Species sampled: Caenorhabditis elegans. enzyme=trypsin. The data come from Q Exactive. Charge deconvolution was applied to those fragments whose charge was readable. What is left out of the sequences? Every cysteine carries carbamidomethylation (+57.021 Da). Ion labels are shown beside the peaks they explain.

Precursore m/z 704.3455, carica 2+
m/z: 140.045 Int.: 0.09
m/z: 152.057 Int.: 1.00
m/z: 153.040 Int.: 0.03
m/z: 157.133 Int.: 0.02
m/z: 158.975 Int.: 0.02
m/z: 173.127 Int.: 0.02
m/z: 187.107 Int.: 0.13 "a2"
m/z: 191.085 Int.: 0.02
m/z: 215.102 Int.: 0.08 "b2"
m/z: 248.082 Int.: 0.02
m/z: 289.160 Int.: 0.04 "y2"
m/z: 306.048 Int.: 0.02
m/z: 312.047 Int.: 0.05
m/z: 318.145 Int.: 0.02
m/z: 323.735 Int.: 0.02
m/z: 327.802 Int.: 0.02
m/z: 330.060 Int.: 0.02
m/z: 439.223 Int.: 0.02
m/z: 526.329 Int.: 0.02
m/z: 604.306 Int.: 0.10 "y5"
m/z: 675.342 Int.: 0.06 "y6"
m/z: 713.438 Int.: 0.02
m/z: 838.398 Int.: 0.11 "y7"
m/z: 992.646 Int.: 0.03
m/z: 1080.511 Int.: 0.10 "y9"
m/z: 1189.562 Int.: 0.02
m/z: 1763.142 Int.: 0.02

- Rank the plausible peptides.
  DVINQYASIDNR (prob. 99%)

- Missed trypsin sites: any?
  None.

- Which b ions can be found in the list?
  b2.

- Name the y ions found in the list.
  y2, y5, y6, y7 and y9.